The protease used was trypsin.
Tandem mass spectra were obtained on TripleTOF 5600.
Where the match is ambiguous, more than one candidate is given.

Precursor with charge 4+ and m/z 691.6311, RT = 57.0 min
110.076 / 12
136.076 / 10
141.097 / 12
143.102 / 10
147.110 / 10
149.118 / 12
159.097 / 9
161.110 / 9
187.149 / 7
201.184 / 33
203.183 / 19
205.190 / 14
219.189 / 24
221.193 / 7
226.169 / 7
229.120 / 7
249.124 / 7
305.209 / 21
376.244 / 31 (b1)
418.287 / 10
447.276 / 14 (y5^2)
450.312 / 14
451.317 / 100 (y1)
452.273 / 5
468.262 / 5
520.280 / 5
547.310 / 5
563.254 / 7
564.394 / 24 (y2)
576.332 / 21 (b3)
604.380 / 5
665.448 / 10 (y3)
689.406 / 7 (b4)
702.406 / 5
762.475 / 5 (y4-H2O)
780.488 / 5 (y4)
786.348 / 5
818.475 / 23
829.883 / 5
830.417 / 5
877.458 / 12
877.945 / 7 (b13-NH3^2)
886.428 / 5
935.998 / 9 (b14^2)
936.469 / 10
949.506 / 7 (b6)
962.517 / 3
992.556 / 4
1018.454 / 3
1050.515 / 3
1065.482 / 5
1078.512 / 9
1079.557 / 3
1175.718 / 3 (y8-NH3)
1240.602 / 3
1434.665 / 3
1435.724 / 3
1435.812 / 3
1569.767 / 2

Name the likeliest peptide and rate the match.
(+304.21)-AAELEMELNEHSLVIDTLK(+304.21), probability 99%